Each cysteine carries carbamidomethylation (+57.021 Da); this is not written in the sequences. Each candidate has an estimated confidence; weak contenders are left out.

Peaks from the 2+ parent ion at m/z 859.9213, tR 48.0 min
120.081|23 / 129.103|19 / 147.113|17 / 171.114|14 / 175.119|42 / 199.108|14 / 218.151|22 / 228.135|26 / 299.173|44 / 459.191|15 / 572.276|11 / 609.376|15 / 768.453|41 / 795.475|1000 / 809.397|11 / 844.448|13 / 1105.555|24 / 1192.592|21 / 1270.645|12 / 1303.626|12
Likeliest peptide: TPSYGKDTLEDFFAK
Match confidence: fairly confident
Next best: none
Modified residues: none | Calculated monoisotopic mass: 1717.8199 Da | Precursor error: +4.7 ppm | Share of listed intensity explained: 9% | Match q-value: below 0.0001 | Observed mass: 1717.828 Da
Peak labels: 147.113 (y1 +K); 218.151 (y2 +A); 1270.645 (y11); 809.397 (y14++ +PSY); 199.108 (b2 +TP); 129.103 (y1-H2O); 171.114 (a2); 120.081 (F immonium)

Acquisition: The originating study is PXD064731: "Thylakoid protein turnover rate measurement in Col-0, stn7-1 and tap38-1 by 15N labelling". The sample was prepared from Arabidopsis thaliana. Experimental condition: strain: Col-0; genotype: wild type; treatment: 15N metabolic labelling. The digesting enzyme was trypsin. Precursors were fragmented using HCD; instrument: Orbitrap Exploris 240.